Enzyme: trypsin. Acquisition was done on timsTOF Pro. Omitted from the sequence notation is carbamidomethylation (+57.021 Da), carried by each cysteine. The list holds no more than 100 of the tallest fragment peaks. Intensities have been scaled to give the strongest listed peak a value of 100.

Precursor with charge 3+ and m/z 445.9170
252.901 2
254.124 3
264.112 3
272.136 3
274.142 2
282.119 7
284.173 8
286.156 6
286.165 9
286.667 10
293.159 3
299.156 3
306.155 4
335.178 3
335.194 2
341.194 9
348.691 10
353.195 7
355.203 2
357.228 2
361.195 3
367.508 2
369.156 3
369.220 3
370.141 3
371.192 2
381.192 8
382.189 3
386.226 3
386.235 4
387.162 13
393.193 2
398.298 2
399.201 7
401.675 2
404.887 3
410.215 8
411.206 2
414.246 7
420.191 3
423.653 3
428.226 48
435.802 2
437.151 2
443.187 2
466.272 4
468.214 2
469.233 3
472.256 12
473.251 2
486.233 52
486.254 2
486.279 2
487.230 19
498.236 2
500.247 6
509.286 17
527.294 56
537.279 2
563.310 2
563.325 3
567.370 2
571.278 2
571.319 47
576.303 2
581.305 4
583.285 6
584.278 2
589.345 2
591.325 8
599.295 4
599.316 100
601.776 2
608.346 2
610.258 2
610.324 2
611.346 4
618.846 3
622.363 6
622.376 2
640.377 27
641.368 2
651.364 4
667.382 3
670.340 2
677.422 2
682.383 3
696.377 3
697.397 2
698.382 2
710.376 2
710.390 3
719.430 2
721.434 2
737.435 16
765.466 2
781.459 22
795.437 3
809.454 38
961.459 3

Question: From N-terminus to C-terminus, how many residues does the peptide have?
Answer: The peptide has 12 residues.

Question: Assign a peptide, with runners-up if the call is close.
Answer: IDRDVPLVSGHK - very strong, 99%

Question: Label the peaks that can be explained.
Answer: 264.112 int. SGH-H2O; 272.136 int. DR; 282.119 int. SGH; 284.173 y(2); 341.194 y(3); 348.691 b(6)++; 357.228 a(3); 369.220 y(7)++; 381.192 int. VSGH; 387.162 int. DRD; 410.215 y(4)-H2O; 428.226 y(4); 472.256 a(4); 486.233 int. DRDV; 500.247 b(4); 509.286 y(5)-H2O; 527.294 y(5); 571.319 a(5); 581.305 b(5)-H2O; 591.325 int. PLVSGH; 599.316 b(5); 622.363 y(6)-H2O; 640.377 y(6); 696.377 b(6); 719.430 y(7)-H2O; 737.435 y(7); 781.459 a(7); 809.454 b(7)

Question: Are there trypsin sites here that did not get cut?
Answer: The number of missed sites is 1: after R3.

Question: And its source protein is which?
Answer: Coronin (OXD698_LOCUS14686, A0A818XCT0, Adineta steineri), residues 69 to 80 (other genes whose proteins hold it: 7).

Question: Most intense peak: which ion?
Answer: Peak at m/z 599.316, assigned b(5): the first 5 residues (IDRDV), charge 1+.

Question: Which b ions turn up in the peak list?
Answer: b4, b5, b6 and b7.